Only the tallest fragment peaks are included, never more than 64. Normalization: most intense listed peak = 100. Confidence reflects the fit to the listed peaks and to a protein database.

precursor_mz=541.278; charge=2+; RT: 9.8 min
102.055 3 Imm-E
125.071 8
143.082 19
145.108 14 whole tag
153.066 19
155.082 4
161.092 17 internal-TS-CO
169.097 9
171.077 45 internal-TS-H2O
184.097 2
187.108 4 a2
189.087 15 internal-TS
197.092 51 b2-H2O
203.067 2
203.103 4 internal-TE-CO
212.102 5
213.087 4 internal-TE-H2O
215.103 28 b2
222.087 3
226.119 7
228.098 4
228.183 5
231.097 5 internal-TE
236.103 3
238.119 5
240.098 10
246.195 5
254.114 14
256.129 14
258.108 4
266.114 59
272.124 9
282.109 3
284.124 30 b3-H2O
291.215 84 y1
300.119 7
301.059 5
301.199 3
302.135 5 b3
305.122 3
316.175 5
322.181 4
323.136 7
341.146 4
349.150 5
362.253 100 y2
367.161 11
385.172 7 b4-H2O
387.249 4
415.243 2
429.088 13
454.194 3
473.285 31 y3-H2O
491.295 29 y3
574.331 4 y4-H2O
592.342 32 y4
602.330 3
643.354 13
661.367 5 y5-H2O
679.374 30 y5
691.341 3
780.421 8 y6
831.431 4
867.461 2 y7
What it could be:
- [Acetyl]-ATSTSTEAK[iTRAQ4plex] (confidence 0.99)
Modified residues: acetylation on the N-terminus and an iTRAQ 4-plex tag on K9
Elemental formula: C41[13C]3H76N11[15N]O19
Share of listed intensity explained: 64%
From protein: BLOC-3 complex member HPS4 (HPS4, Q9NQG7)
Protein positions: 2-10
Organism: Homo sapiens
Precursor neutral mass: 1080.541 Da
Stretches of unproven order: A1-T2

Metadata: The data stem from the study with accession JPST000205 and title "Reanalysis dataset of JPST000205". The sample was taken from Homo sapiens. Sample details: strain: HCT116; material: cells; health: colorectal cancer; itraq mix: metastatic clone (116, 117) vs non-metastatic parent clone (114, 115). Peptides were generated by digestion with trypsin. For these measurements the instrument was LTQ Orbitrap Velos.